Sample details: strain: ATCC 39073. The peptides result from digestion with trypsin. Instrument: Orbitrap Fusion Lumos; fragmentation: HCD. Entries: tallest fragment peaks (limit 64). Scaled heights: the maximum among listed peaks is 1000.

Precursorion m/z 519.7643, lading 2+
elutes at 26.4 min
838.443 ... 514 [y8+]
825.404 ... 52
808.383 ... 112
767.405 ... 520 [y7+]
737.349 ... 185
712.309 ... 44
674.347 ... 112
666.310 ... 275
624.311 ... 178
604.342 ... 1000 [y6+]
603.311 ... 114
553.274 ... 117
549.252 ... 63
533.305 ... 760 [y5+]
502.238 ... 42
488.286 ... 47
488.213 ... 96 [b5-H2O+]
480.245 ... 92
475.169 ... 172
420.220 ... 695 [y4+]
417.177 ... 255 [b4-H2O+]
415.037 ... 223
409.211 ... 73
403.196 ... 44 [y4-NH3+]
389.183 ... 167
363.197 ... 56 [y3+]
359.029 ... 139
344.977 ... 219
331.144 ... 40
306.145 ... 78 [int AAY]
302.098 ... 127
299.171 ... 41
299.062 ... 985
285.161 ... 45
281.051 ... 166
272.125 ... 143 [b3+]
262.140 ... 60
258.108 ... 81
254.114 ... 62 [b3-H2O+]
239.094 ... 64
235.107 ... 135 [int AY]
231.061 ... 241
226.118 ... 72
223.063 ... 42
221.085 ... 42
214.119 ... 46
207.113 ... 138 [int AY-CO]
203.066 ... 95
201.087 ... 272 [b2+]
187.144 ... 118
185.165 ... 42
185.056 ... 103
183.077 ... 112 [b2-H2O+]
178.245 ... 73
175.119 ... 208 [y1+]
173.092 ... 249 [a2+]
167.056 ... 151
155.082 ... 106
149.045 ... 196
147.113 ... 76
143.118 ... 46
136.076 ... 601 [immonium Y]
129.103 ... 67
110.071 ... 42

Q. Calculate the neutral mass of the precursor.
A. 1037.514 Da [(m/z − 1.00728) × 2].

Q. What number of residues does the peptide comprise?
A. 10 residues in total.

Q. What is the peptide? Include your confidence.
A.
#1 EAAYALGSTR, probability 99%
Likely interfering peptide: DDAAGEAFDK [z=2] - y1+ 147.113, b2+ 231.061, y2+ 262.140, b3+ 302.098, y3+ 409.211, y4+ 480.245, y6+ 666.310, y7+ 737.349, y8+ 808.383